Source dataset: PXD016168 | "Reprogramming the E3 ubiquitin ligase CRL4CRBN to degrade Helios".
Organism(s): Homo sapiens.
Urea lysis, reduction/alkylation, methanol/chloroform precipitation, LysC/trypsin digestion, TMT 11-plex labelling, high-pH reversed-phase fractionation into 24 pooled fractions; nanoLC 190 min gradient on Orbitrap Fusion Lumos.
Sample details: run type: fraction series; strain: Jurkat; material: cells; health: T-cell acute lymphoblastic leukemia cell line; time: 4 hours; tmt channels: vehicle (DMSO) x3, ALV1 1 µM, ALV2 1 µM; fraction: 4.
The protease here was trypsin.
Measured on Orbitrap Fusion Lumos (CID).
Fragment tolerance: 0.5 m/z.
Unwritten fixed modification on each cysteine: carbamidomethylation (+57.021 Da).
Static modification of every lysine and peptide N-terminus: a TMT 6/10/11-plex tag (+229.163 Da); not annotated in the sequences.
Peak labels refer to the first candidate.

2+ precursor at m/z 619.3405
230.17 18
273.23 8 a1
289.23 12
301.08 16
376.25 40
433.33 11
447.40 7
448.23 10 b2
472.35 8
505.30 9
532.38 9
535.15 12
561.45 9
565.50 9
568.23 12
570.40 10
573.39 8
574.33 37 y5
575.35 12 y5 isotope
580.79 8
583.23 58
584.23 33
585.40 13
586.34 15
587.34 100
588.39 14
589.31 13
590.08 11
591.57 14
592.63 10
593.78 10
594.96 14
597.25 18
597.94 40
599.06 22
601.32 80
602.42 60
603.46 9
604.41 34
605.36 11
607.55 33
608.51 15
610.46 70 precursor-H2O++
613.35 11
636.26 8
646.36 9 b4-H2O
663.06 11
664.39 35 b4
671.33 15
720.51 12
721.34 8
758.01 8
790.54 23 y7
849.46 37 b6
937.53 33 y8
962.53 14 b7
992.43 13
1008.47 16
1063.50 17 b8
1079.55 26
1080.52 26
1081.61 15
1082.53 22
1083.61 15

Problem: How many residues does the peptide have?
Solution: Peptide length = 9 residues.

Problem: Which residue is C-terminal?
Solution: R, that is, arginine.

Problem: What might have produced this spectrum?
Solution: AFSEGQITR
How sure: 99%